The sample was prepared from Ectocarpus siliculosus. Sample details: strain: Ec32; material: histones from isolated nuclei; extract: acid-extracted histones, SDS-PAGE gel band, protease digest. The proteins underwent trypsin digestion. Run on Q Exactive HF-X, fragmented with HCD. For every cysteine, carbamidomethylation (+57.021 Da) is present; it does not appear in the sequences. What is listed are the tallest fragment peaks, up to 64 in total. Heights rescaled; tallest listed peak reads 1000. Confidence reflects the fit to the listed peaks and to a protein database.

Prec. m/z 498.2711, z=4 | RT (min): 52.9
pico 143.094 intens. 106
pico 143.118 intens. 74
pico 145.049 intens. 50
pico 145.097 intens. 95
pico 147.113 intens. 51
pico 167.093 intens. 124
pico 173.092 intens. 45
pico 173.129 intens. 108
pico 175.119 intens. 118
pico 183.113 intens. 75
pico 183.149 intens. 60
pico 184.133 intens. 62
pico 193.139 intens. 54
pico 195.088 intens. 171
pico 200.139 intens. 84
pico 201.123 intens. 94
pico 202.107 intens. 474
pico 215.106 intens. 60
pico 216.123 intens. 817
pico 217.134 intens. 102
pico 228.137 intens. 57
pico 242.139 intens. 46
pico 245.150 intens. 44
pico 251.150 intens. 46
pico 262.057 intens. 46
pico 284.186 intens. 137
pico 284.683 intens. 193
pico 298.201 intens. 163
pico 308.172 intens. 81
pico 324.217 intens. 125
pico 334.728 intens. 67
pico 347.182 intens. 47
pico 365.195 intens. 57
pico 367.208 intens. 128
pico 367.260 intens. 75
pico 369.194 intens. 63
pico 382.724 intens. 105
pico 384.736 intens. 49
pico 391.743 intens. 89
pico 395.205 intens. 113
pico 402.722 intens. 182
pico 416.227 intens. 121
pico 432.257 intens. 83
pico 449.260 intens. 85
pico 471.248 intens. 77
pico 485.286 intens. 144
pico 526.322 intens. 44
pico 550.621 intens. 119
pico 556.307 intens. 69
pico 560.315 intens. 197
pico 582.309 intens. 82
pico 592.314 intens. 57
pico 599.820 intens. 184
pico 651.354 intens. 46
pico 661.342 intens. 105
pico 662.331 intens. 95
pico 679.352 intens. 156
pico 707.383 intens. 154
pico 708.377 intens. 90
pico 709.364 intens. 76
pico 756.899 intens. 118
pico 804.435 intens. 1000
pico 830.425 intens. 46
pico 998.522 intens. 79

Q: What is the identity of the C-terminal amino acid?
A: Arginine, R.

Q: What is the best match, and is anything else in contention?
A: LNIHGGSLSLGHPFGATGVR
Reliability: 99%

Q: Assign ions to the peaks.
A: 175.12: y1; 200.14: a2; 228.14: b2; 308.17: int IHG; 365.20: int NIH; 395.21: int SLGH; 402.72: y8^2; 432.26: y4; 471.25: y9^2; 485.29: y5-H2O; 550.62: y17^3; 556.31: y11^2; 560.32: y6; 592.31: b6; 599.82: y12^2; 651.35: a7; 661.34: b7-H2O; 662.33: b7-NH3; 679.35: b7; 707.38: y7; 756.90: y16^2; 804.44: y8; 998.52: y10

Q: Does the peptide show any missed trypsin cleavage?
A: Count: 0.

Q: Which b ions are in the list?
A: b2, b6 and b7.